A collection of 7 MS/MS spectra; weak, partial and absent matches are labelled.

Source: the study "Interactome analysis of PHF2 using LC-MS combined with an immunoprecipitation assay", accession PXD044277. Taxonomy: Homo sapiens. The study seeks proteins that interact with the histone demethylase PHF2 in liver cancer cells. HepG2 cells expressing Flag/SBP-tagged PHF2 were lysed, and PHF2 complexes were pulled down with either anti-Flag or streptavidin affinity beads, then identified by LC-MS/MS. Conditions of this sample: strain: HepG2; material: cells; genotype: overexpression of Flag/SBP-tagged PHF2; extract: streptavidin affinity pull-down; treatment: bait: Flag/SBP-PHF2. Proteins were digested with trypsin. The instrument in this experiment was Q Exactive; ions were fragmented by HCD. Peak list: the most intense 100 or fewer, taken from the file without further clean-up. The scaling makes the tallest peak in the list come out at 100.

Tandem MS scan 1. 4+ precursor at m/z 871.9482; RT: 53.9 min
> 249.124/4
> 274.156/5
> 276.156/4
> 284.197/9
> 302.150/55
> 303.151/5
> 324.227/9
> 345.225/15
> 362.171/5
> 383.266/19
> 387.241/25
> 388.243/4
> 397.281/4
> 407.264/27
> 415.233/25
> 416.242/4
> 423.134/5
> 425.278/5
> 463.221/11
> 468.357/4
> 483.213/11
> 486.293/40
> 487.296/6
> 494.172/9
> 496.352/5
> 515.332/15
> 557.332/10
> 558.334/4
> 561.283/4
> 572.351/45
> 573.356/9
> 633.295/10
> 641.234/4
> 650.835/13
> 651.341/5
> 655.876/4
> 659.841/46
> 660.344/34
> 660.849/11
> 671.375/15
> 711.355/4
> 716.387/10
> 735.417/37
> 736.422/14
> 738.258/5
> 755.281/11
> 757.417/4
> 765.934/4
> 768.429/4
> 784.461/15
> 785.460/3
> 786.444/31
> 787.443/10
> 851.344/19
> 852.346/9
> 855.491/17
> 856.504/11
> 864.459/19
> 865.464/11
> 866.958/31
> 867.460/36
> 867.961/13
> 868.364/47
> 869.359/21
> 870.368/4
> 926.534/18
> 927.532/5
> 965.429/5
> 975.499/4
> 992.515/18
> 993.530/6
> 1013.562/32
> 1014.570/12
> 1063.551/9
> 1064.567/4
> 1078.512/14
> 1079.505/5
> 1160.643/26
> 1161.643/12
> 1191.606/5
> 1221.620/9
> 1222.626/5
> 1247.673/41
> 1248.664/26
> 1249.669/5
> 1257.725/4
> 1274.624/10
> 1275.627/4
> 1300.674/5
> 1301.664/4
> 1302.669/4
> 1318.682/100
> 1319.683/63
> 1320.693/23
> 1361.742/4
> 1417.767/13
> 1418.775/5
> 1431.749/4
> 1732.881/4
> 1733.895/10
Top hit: no confident match

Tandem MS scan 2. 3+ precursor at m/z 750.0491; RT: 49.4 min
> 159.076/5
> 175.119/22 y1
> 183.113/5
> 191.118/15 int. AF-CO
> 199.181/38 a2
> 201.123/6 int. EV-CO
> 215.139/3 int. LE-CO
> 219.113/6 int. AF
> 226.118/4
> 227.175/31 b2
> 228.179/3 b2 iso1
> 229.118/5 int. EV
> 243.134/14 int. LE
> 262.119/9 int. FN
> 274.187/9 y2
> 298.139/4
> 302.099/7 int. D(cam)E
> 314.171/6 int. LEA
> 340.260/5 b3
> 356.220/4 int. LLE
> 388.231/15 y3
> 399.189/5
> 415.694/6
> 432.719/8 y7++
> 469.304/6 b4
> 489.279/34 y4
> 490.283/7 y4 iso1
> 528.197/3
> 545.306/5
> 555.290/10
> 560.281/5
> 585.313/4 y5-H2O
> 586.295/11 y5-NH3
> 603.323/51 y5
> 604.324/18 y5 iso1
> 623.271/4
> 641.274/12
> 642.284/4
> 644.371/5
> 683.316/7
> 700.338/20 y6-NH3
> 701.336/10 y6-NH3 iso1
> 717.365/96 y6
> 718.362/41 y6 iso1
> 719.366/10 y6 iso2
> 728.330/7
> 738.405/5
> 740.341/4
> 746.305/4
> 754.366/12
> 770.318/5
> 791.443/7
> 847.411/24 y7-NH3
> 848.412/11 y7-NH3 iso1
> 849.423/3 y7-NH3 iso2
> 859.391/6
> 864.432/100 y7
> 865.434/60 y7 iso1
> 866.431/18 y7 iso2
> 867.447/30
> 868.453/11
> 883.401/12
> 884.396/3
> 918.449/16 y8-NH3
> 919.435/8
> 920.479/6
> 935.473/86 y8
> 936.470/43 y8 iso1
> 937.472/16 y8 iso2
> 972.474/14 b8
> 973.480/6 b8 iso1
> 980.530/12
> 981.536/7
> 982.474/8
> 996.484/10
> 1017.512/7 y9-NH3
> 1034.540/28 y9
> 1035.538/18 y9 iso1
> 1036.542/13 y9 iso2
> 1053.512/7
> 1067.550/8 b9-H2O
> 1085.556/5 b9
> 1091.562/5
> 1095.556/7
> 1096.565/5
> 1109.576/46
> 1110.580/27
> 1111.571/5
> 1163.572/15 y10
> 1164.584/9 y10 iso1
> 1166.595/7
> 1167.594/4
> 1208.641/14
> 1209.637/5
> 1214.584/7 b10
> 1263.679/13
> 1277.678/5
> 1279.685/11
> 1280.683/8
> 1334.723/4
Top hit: LLLEAMD(cam)ELEVAFNNTNVR
ID confidence: possible, 40%
Next best: LLLEAM(cam)DELEVAFNNTNVR - unlikely, 20%; LLLEAMDE(cam)LEVAFNNTNVR - unlikely, 15%; anything else - unlikely, 25%

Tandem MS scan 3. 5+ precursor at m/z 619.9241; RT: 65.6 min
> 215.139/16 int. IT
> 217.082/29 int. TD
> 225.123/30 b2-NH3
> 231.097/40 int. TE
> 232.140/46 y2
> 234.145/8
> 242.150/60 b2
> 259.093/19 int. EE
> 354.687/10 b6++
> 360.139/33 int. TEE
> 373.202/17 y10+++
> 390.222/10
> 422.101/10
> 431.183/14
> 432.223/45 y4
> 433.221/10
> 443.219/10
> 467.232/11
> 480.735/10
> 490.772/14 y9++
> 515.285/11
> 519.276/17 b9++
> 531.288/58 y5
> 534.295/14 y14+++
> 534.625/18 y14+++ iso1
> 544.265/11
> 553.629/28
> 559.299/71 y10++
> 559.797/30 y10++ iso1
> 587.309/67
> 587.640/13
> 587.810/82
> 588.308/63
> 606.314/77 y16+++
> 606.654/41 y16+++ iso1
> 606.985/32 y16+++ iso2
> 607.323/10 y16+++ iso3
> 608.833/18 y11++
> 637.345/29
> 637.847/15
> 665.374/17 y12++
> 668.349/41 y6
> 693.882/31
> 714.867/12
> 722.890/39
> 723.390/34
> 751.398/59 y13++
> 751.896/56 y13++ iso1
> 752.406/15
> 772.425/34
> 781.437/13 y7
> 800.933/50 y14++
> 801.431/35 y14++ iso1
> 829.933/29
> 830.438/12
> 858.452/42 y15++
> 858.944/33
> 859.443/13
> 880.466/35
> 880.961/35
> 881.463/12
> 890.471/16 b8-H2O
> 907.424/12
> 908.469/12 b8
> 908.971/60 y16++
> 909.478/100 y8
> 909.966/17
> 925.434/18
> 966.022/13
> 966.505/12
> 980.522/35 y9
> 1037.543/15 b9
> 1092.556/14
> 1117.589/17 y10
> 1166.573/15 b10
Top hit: LQVEHTVTEEITDVD(cam)LVHAQIHVAEGR
ID confidence: possible, 45%
Next best: LQVEHTVTEEITD(cam)VDLVHAQIHVAEGR - unlikely, 20%; LQVEHTVTEEITDVDLVH(cam)AQIHVAEGR - unlikely, 10%; anything else - unlikely, 25%

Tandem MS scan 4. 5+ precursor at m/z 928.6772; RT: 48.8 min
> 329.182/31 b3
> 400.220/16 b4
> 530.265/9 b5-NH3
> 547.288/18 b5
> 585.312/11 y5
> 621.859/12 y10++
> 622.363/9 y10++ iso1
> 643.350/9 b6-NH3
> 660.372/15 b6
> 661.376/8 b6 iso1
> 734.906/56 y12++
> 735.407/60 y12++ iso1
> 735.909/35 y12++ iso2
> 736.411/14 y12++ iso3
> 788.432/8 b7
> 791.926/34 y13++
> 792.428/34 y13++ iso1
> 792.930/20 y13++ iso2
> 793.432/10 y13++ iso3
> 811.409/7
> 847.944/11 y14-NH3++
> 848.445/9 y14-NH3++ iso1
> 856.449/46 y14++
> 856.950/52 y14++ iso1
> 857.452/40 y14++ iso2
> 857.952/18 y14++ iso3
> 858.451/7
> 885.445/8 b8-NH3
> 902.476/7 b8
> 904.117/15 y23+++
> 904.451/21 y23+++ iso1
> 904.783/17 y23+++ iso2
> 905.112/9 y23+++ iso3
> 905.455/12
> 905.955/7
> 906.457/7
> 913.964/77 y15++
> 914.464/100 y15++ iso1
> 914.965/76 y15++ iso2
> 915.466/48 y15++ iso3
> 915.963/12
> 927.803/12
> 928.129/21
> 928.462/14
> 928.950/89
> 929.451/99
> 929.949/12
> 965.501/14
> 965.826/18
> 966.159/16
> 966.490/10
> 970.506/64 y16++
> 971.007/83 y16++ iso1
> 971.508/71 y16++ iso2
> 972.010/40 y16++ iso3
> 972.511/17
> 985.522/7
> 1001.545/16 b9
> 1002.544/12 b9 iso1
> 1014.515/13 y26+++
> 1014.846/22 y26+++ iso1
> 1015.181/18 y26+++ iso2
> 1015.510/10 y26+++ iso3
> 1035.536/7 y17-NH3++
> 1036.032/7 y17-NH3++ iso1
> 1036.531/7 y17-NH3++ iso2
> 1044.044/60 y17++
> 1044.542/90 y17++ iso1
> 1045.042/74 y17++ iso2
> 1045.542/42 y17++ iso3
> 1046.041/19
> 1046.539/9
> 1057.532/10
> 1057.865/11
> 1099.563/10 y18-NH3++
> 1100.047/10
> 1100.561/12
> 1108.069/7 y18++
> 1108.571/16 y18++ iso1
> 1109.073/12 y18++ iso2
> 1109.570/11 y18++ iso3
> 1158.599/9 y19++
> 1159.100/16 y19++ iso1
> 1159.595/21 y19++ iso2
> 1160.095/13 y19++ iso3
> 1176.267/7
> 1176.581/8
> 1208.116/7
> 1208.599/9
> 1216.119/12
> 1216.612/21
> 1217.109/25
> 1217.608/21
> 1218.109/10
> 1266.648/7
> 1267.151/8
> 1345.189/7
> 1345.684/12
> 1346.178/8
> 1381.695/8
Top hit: TNIAFLQNVLNNQQFLAGTVDTQFIDENPELFQLRPAQNR, carrying a sodium ion in place of a proton (+21.982 Da) at an undetermined site
ID confidence: probable, 90%
Next best: -

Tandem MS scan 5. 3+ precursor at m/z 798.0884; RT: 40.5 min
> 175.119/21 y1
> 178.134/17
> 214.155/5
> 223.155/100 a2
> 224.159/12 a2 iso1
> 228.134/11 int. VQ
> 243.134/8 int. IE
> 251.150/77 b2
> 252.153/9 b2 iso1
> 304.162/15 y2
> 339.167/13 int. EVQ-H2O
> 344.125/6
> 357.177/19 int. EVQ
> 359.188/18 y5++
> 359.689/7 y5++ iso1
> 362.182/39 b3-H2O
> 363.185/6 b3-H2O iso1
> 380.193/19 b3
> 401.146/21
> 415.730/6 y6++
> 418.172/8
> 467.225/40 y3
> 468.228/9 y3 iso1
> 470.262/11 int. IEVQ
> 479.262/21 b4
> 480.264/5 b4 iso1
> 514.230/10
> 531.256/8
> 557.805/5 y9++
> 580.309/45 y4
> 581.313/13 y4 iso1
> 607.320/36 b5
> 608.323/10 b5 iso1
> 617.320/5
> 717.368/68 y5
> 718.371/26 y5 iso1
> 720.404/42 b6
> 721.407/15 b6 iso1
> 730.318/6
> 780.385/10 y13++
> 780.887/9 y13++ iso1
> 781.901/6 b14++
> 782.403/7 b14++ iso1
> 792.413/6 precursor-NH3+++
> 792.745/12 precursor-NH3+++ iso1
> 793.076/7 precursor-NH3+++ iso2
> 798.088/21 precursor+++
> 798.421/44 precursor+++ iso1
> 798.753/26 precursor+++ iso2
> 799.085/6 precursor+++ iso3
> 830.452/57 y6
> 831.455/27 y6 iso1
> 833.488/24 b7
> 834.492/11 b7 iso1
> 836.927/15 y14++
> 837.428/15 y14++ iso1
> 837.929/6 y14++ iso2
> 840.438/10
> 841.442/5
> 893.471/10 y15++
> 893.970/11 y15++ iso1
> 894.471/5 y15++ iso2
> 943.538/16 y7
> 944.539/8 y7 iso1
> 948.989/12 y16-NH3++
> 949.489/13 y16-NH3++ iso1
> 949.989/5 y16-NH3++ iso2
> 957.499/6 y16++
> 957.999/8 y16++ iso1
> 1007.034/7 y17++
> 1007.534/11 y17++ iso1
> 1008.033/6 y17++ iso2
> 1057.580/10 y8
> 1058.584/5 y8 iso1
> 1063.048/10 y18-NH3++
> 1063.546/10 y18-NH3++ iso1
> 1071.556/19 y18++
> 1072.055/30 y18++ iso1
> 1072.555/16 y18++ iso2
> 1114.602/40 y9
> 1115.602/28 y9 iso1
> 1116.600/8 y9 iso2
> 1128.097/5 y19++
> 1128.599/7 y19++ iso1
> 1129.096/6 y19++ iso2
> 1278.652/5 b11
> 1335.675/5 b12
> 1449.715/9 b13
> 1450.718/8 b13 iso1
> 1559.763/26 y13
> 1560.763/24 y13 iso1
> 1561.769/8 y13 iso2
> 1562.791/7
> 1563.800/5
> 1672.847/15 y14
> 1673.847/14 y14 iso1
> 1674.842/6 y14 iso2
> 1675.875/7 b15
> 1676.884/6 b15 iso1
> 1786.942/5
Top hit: HIEVQILGD(-h2o)QYGNILHLYER
ID confidence: possible, 60%
Next best: anything else - possible, 40%

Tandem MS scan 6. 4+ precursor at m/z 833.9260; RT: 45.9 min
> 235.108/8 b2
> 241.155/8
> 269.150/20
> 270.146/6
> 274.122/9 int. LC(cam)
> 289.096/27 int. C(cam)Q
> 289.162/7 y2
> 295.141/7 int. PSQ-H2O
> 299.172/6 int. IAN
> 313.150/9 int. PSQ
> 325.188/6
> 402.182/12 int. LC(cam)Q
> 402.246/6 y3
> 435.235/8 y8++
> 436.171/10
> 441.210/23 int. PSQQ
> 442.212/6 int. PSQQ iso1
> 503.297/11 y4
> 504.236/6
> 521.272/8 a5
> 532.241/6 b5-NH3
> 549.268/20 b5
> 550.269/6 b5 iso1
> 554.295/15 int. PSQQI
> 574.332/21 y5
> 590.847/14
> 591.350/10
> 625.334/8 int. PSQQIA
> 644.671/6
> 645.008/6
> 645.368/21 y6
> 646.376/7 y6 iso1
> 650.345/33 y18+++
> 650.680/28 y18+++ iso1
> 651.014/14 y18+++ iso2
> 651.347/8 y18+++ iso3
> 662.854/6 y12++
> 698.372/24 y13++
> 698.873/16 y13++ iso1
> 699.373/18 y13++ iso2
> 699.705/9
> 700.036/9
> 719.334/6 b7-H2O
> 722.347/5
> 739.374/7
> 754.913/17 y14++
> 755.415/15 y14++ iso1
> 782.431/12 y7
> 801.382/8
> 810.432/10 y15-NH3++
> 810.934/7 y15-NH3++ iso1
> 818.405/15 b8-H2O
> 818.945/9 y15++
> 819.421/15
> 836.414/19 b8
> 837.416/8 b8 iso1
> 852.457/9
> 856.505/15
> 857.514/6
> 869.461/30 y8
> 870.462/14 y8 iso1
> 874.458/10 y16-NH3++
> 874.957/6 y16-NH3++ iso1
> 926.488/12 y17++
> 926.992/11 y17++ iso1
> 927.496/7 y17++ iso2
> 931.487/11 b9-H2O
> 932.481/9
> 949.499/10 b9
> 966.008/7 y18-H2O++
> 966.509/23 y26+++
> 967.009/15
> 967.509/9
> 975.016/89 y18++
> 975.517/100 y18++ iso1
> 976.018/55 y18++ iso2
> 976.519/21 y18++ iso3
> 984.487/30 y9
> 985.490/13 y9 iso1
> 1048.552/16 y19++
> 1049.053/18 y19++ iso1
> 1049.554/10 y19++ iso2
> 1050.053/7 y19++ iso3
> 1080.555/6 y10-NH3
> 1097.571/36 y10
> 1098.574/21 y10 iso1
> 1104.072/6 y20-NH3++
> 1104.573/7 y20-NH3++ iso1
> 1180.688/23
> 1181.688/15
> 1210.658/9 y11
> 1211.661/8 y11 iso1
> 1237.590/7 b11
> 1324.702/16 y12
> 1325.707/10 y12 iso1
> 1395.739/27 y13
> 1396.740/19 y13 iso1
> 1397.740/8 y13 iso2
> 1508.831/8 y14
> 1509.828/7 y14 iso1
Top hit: YASNITSVLC(cam)QFPSQQIANILDSHAATLNR
ID confidence: confident, 99%
Next best: -
Monoisotopic mass: 3331.6619 Da | Precursor error: +3.9 ppm | Backbone bonds with an ion: 22 of 29 | Residues whose order the peaks leave open: Y1-A2, S3-N4, T6-V8, C10-Q11, S14-Q15, N29-R30

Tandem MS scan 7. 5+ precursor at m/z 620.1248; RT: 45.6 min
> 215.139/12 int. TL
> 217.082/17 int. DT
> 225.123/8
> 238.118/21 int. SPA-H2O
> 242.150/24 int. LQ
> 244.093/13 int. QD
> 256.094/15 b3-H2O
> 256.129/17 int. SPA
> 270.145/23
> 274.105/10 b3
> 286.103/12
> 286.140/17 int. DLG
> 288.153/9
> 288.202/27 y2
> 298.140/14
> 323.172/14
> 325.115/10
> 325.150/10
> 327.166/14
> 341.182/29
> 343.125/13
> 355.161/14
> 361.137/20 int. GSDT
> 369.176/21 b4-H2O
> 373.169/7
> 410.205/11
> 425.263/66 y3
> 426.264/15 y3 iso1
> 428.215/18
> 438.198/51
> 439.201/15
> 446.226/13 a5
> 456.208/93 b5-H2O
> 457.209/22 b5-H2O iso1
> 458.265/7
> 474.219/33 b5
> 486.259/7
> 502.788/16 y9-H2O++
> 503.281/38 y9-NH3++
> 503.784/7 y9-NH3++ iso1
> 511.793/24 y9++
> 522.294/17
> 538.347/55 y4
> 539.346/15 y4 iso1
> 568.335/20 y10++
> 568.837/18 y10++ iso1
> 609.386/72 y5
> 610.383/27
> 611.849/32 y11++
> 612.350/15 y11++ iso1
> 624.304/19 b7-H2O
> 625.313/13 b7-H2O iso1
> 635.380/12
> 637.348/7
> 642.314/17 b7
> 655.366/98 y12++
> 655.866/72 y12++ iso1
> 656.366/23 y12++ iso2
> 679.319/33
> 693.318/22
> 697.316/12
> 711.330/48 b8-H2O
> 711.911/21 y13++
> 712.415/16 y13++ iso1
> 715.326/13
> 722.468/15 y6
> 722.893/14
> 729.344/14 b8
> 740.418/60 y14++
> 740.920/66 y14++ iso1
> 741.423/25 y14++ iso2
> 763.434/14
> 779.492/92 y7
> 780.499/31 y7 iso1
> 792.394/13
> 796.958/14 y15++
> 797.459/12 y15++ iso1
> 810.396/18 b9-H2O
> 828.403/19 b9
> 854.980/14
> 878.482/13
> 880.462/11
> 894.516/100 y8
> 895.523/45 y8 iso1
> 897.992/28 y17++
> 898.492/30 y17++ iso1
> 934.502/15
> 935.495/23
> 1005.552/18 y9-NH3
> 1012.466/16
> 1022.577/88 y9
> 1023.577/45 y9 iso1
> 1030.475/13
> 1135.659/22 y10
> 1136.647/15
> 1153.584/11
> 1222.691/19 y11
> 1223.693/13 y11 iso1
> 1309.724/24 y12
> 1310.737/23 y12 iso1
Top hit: EGSLSPASVGSDTLSDLGISSLQDGLALHIR via the M+1 peak
ID confidence: confident, 99%
Next best: -
Monoisotopic mass: 3094.5782 Da | Backbone bonds with an ion: 20 of 30 | Residues whose order the peaks leave open: E1-S3, L4-S5, P6-A7, G10-L14, S15-D16, I30-R31